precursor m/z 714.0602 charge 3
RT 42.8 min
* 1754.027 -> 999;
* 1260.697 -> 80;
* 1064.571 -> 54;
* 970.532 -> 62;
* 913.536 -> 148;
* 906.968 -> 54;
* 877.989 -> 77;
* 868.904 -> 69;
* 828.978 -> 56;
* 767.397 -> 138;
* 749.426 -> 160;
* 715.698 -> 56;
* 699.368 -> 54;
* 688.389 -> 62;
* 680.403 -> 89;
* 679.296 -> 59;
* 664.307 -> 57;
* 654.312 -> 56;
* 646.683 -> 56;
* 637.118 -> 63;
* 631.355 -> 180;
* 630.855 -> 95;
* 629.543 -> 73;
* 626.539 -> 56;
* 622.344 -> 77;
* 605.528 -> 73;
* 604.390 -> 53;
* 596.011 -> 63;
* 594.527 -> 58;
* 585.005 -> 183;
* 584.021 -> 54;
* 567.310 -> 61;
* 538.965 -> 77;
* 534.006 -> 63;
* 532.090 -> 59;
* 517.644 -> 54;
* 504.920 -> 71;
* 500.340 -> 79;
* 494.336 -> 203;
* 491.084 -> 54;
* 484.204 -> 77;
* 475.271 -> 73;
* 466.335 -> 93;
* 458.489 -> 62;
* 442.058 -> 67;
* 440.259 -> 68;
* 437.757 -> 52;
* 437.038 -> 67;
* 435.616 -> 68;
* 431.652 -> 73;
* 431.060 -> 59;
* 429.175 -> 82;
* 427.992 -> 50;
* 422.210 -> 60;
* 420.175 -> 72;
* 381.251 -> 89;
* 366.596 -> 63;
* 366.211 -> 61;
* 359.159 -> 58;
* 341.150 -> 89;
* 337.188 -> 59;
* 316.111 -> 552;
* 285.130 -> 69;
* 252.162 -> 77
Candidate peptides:
  AEDAPIGLIPVDSLYSPVRK 99%
Modified residues: none
Elemental formula: C97H158N24O30
Error: +0.6 ppm
Protein: DNA-directed RNA polymerase subunit alpha (rpoA, Q57CT2)
Location: 161-180
Species: Brucella abortus
Stretches of unproven order: A1-E2, I6-G7, P10-V11, S13-L14, Y15-K20
Peak annotations:
* 1754.027 -> 999 <y16>;
* 1260.697 -> 80 <y11>;
* 1064.571 -> 54 <y9>;
* 970.532 -> 62 <y18++>;
* 913.536 -> 148 <n/a>;
* 906.968 -> 54 <n/a>;
* 877.989 -> 77 <n/a>;
* 868.904 -> 69 <n/a>;
* 828.978 -> 56 <y15++>;
* 767.397 -> 138 <b8>;
* 749.426 -> 160 <y6>;
* 715.698 -> 56 <n/a>;
* 699.368 -> 54 <n/a>;
* 688.389 -> 62 <n/a>;
* 680.403 -> 89 <n/a>;
* 679.296 -> 59 <n/a>;
* 664.307 -> 57 <n/a>;
* 654.312 -> 56 <b7>;
* 646.683 -> 56 <n/a>;
* 637.118 -> 63 <n/a>;
* 631.355 -> 180 <n/a>;
* 630.855 -> 95 <y11++>;
* 629.543 -> 73 <n/a>;
* 626.539 -> 56 <n/a>;
* 622.344 -> 77 <y11-NH3++>;
* 605.528 -> 73 <n/a>;
* 604.390 -> 53 <n/a>;
* 596.011 -> 63 <n/a>;
* 594.527 -> 58 <n/a>;
* 585.005 -> 183 <n/a>;
* 584.021 -> 54 <n/a>;
* 567.310 -> 61 <n/a>;
* 538.965 -> 77 <n/a>;
* 534.006 -> 63 <n/a>;
* 532.090 -> 59 <n/a>;
* 517.644 -> 54 <n/a>;
* 504.920 -> 71 <n/a>;
* 500.340 -> 79 <n/a>;
* 494.336 -> 203 <internal-PIGLI>;
* 491.084 -> 54 <n/a>;
* 484.204 -> 77 <b5>;
* 475.271 -> 73 <y8++>;
* 466.335 -> 93 <n/a>;
* 458.489 -> 62 <n/a>;
* 442.058 -> 67 <n/a>;
* 440.259 -> 68 <internal-SPVR>;
* 437.757 -> 52 <n/a>;
* 437.038 -> 67 <n/a>;
* 435.616 -> 68 <n/a>;
* 431.652 -> 73 <n/a>;
* 431.060 -> 59 <n/a>;
* 429.175 -> 82 <n/a>;
* 427.992 -> 50 <n/a>;
* 422.210 -> 60 <n/a>;
* 420.175 -> 72 <n/a>;
* 381.251 -> 89 <internal-PIGL>;
* 366.596 -> 63 <n/a>;
* 366.211 -> 61 <y6-H2O++>;
* 359.159 -> 58 <n/a>;
* 341.150 -> 89 <n/a>;
* 337.188 -> 59 <n/a>;
* 316.111 -> 552 <b3>;
* 285.130 -> 69 <n/a>;
* 252.162 -> 77 <n/a>

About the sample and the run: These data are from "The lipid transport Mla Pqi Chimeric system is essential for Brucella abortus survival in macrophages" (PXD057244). organism=Brucella abortus. Sample details: material: cell lysate; extract: Strep-tag affinity pull-down of MpcA (MagStrep XT beads). Cleaved with trypsin. Measured on timsTOF Pro.